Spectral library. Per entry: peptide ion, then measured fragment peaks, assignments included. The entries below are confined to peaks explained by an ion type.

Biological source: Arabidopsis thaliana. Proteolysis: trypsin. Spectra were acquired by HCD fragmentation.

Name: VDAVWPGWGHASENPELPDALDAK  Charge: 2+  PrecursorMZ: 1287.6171
729.378:100.0 <y7>
286.140:76.8 <b3>
1068.554:36.5 <y10>
1002.977:36.4 <y19++ isotope>
512.235:27.8 <int. PDALD>
517.297:27.5 <y5>
218.150:24.4 <y2>
333.177:23.7 <y3>
357.212:21.9 <a4>
385.208:20.8 <b4>
1002.471:20.7 <y19++>
842.462:20.2 <y8>
284.124:19.7 <int. PDA>
159.092:18.0 <immonium W>
446.262:17.4 <y4>
1182.604:16.0 <y11>
535.243:15.0 <int. PGWGH>
1398.672:14.9 <y13>
1469.713:14.3 <y14>
606.276:13.8 <int. PGWGHA>
1663.783:13.3 <y16>
711.363:11.6 <y7-H2O>
1506.681:11.5 <b14>
397.209:11.0 <int. LPDA>
472.219:10.9 <int. DAVW>
571.292:10.8 <b5>
215.102:10.6 <b2>
1095.513:8.4 <y20++>
341.159:7.8 <int. WPG>
583.271:6.7 <int. PDALDA>
340.185:6.7 <int. PEL>
1050.558:5.4 <y10-H2O>
Reliability: 99%

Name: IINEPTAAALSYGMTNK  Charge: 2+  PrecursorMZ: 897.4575
1324.651:100.0 <y13>
199.180:80.0 <a2>
800.361:54.5 <y7>
227.175:46.4 <b2>
1055.518:39.0 <y10>
984.477:37.8 <y9>
913.445:37.1 <y8>
341.219:35.9 <b3>
244.093:35.7 <int. NE>
550.267:28.4 <y5>
216.098:25.3 <int. TN>
713.329:25.0 <y6>
226.082:22.7 <int. NE-H2O>
1126.559:21.0 <y11>
1227.595:21.0 <y12>
1567.751:14.7 <y15>
357.177:13.9 <int. INE>
261.156:12.5 <y2>
412.218:12.4 <int. PTAAA>
362.204:10.9 <y3>
341.180:10.7 <int. PTAA>
662.827:10.7 <y13++>
1306.648:10.5 <y13-H2O>
228.134:9.3 <int. IN>
453.235:8.1 <b4-NH3>
1307.622:7.5 <y13-NH3>
252.133:6.9 <int. PTA-H2O>
270.145:6.5 <int. PTA>
147.113:5.8 <y1>
Reliability: 99%

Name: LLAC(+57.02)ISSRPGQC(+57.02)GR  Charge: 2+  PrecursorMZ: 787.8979
674.304:100.0 <y6>
987.441:99.8 <y9-NH3>
1331.590:55.7 <y12-NH3>
779.392:55.6 <precursor-NH3++>
199.180:53.1 <a2>
227.175:52.1 <b2>
1100.523:44.6 <y10-NH3>
778.894:39.8 <precursor-H2O++>
1260.552:34.7 <y11-NH3>
900.409:29.3 <y8-NH3>
901.482:29.1 <b8>
232.075:21.2 <int. AC(+57.02)>
458.243:19.5 <b4>
298.213:18.7 <b3>
674.816:18.2 <y12++>
657.279:17.5 <y6-NH3>
175.119:17.2 <y1>
731.358:16.3 <y13++>
345.159:16.0 <int. LAC(+57.02)>
1401.675:12.2 <b13 isotope>
813.379:11.7 <y7-NH3>
246.127:10.5 <int. C(+57.02)I-CO>
639.294:10.4 <y11++>
1400.681:10.0 <b13>
133.043:9.6 <immonium C(cam)>
430.248:8.8 <a4>
873.496:7.7 <a8>
502.739:7.6 <y9++>
559.282:7.3 <y10++>
232.141:6.5 <y2>
1004.461:6.4 <y9>
459.228:6.2 <y8++>
1444.671:6.0 <y13-NH3>
274.122:5.4 <int. C(+57.02)I>
392.173:5.3 <y3>
375.143:5.2 <y3-NH3>
204.080:5.0 <int. AC(+57.02)-CO>
666.301:5.0 <y12-NH3++>
Reliability: 99%